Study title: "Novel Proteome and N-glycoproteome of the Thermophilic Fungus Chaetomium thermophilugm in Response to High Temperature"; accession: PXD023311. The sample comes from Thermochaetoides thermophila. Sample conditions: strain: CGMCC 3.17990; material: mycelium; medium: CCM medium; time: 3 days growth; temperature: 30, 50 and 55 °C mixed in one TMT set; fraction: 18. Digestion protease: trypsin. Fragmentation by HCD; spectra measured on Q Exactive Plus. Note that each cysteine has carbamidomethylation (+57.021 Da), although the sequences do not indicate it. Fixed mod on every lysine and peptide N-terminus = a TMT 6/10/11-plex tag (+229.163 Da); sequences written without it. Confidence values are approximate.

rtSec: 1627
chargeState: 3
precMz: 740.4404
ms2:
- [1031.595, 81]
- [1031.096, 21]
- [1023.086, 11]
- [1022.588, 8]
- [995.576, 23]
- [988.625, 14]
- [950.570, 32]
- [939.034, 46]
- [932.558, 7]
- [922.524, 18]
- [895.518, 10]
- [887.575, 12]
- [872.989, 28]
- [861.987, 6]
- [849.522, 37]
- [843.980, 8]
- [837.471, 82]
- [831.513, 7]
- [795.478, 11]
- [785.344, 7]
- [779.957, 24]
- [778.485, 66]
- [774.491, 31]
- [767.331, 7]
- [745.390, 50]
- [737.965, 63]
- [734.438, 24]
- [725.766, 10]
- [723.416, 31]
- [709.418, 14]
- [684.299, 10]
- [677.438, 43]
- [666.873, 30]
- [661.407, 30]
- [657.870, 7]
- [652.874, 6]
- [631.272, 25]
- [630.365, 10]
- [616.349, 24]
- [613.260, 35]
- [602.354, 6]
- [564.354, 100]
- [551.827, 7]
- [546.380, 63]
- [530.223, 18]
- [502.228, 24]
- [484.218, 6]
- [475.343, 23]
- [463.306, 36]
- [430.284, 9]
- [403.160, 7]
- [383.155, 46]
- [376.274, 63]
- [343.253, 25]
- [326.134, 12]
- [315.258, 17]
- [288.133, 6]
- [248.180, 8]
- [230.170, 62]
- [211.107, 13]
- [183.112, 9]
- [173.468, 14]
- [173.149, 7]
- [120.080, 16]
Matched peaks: 376.274 y1; 475.343 y2; 546.380 y3; 661.407 y4; 774.491 y5; 887.575 y6; 988.625 y7; 737.965 y9++; 795.478 y10++; 895.518 y12++; 939.034 y13++; 343.253 b1; 430.284 b2; 630.365 b4; 745.390 b5; 551.827 b6++; 616.349 b7++; 666.873 b8++; 723.416 b9++; 779.957 b10++; 837.471 b11++; 872.989 b12++; 922.524 b13++; 657.870 b8-H2O++; 315.258 a1; 734.438 p-H2O+++; 230.170 intact tag
Proposed peptide: ISAEDKETILDAVK
Probability: 0.99
Chemical formula: C90[13C]12H174N19[15N]3O31 | Calculated monoisotopic mass: 2218.3029 Da | Error: -1.6 ppm | Backbone bonds with an ion: 12 of 13 | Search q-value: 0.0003 | Source protein: Endoplasmic reticulum chaperone BiP (CTHT_0044200, G0S916) | Residues: 596-609 | Stretches of unproven order: A3-E4